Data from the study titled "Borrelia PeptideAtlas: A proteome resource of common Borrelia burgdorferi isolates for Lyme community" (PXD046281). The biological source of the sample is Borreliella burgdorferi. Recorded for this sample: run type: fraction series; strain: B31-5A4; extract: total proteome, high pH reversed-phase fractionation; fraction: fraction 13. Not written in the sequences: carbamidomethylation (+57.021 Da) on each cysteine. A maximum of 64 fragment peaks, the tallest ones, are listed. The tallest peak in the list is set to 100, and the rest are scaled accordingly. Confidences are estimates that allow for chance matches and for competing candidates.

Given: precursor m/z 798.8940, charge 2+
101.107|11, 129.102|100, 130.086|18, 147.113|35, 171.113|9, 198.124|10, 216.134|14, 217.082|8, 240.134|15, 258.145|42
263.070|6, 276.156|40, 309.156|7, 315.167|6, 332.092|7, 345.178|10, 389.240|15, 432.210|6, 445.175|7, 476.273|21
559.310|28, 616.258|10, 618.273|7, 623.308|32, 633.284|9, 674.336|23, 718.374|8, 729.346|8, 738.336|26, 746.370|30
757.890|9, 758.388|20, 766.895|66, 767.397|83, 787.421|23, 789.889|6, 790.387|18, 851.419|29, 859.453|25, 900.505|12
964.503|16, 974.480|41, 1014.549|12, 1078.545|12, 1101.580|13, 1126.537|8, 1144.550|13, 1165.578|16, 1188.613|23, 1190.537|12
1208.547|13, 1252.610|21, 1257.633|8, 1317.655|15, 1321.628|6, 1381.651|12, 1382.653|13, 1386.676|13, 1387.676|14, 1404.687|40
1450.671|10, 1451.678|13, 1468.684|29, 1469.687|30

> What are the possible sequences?
#1 KSESSNLLDM(ox)SIEK	0.99

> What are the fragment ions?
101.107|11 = a1, 129.102|100 = y1-H2O, 130.086|18 = y1-NH3, 147.113|35 = y1, 171.113|9 = unknown, 198.124|10 = b2-H2O, 216.134|14 = b2, 217.082|8 = SE internal, 240.134|15 = unknown, 258.145|42 = y2-H2O
263.070|6 = DM(ox) internal, 276.156|40 = y2, 309.156|7 = unknown, 315.167|6 = SNL internal, 332.092|7 = unknown, 345.178|10 = b3, 389.240|15 = y3, 432.210|6 = b4, 445.175|7 = unknown, 476.273|21 = y4
559.310|28 = y5-CH4SO, 616.258|10 = b6-NH3, 618.273|7 = unknown, 623.308|32 = y5, 633.284|9 = b6, 674.336|23 = y6-CH4SO, 718.374|8 = a7, 729.346|8 = b7-NH3, 738.336|26 = y6, 746.370|30 = b7
757.890|9 = unknown, 758.388|20 = unknown, 766.895|66 = precursor-CH4SO^2+, 767.397|83 = precursor-CH4SO^2+ iso1, 787.421|23 = y7-CH4SO, 789.889|6 = precursor-H2O^2+, 790.387|18 = precursor-NH3^2+, 851.419|29 = y7, 859.453|25 = b8, 900.505|12 = y8-CH4SO
964.503|16 = y8, 974.480|41 = b9, 1014.549|12 = y9-CH4SO, 1078.545|12 = y9, 1101.580|13 = y10-CH4SO, 1126.537|8 = unknown, 1144.550|13 = b11-CH4SO, 1165.578|16 = y10, 1188.613|23 = y11-CH4SO, 1190.537|12 = b11-H2O
1208.547|13 = b11, 1252.610|21 = y11, 1257.633|8 = b12-CH4SO, 1317.655|15 = y12-CH4SO, 1321.628|6 = b12, 1381.651|12 = y12, 1382.653|13 = y12 iso1, 1386.676|13 = b13-CH4SO, 1387.676|14 = b13-CH4SO iso1, 1404.687|40 = y13-CH4SO
1450.671|10 = b13, 1451.678|13 = b13 iso1, 1468.684|29 = y13, 1469.687|30 = y13 iso1